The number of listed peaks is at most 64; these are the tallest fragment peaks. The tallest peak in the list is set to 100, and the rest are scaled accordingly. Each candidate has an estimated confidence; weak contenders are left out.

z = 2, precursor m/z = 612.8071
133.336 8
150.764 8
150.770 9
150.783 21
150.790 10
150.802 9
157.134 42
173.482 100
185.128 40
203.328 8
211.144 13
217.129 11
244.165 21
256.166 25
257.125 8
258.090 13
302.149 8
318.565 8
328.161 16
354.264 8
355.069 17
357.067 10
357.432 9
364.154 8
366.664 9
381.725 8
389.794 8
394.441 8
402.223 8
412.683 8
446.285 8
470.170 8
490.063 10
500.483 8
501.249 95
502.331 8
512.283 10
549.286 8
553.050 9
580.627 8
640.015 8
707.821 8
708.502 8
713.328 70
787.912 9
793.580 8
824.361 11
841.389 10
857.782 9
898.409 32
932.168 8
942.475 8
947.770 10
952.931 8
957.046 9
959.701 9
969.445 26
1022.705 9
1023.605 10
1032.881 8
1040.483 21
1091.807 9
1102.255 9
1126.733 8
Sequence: ALAAGQPDPC[+57.0215]PK
Probability: 0.99
Modifications: carbamidomethylation on C10
Chemical formula: C52H85N15O17S
Theoretical neutral mass: 1223.5969 Da
Precursor mass error: +2.3 ppm
Taxon: Chlamydomonas reinhardtii
Precursor neutral mass: 1223.600 Da
Order not fixed by the main ion series: A1-L2, P7-D8, P9-C10, P11-K12
Fragment assignments:
* 157.13 = a2
* 185.13 = b2
* 244.17 = y2
* 256.17 = b3
* 257.13 = internal-AGQ
* 258.09 = internal-PC[+57.0215]
* 328.16 = internal-AAGQ
* 412.68 = y7-NH3²⁺
* 470.17 = internal-PDPC[+57.0215]
* 501.25 = y4
* 512.28 = b6
* 713.33 = y6
* 824.36 = y7-NH3
* 841.39 = y7
* 898.41 = y8
* 969.45 = y9
* 1040.48 = y10

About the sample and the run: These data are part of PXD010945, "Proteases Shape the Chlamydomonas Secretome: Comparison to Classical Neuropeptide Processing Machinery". Organism: Chlamydomonas reinhardtii. Recorded for this sample: material: soluble secretome of mating gametes; extract: SDS-PAGE gel slice, tryptic digest. Enzyme: trypsin. The measurements used Orbitrap Fusion as the mass spectrometer and HCD for fragmentation.